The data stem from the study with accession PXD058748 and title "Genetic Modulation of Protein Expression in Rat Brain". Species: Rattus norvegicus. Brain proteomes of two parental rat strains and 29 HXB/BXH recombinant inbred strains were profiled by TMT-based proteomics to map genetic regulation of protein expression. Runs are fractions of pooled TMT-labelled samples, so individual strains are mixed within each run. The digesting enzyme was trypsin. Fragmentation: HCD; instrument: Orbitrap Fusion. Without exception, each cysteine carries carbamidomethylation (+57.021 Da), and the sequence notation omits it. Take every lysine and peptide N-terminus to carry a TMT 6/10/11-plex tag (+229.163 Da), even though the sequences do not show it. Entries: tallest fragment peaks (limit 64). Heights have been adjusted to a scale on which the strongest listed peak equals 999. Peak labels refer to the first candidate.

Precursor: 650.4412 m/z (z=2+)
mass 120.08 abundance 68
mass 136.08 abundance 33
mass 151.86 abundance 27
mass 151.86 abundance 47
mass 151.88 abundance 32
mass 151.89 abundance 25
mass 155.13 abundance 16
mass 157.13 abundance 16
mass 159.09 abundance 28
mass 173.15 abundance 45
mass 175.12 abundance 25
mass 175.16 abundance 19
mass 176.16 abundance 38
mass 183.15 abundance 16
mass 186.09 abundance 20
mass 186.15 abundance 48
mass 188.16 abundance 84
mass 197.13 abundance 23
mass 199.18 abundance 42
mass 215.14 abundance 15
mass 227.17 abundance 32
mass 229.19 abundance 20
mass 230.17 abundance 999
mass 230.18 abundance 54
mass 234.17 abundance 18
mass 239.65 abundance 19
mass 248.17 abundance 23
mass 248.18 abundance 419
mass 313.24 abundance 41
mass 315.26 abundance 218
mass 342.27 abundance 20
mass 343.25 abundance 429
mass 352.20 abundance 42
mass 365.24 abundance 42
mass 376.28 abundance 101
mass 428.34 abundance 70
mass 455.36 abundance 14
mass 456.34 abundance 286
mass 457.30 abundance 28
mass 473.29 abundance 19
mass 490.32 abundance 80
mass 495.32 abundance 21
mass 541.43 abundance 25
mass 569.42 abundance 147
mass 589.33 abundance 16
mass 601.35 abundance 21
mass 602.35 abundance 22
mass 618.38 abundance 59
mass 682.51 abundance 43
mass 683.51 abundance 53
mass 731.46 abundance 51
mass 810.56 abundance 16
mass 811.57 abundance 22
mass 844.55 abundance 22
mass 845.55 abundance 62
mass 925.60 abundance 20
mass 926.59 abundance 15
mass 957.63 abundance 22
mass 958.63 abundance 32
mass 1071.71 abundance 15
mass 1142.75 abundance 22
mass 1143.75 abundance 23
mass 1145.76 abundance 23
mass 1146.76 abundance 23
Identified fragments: 376.28 = y1 +K, 490.32 = y2 +N, 618.38 = y3 +Q, 731.46 = y4 +L, 844.55 = y5 +L, 957.63 = y6 +I, 343.25 = b1 +L, 456.34 = b2 +I, 569.42 = b3 +L, 682.51 = b4 +L, 810.56 = b5 +Q, 473.29 = y2-NH3, 601.35 = y3-NH3, 315.26 = a1, 428.34 = a2, 541.43 = a3, 230.17 = whole tag
Candidates, best first:
#1 LILLQNK | 0.45
#2 ILILQNK | 0.45
#3 LLLLQNK | 0.05
The sequence fits with Ile and with Leu.